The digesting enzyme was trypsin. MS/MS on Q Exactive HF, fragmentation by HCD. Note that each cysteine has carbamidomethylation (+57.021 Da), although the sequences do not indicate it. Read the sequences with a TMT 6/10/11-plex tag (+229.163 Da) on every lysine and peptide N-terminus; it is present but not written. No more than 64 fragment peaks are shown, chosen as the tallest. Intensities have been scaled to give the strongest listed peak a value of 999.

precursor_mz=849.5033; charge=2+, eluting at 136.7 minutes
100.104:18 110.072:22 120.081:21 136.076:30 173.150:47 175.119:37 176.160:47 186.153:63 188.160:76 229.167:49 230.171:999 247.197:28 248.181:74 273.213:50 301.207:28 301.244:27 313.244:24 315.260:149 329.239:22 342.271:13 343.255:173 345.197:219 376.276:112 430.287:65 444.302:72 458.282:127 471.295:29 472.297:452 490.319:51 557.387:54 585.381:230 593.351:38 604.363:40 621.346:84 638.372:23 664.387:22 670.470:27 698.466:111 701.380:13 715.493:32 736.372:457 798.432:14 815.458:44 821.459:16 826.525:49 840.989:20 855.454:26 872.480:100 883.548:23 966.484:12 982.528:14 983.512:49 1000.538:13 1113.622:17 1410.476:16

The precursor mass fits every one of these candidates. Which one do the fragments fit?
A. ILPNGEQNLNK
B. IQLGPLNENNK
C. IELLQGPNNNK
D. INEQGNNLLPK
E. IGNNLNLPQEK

Pick C, IELLQGPNNNK. Count of matched b and y ions: 3 for A, 4 for B, 13 for C, 3 for D and 2 for E.

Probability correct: 99%
Annotation:
y1 376.28
y2 490.32
y3 604.36
y5 815.46
y6 872.48
y7 1000.54
y8 1113.62
b1 343.26
b2 472.30
b3 585.38
b4 698.47
b5 826.53
b6 883.55
y4-NH3 701.38
y5-NH3 798.43
y6-NH3 855.45
y7-NH3 983.51
a1 315.26
a2 444.30
a3 557.39
a4 670.47
p-NH3(2+) 840.99
whole tag 230.17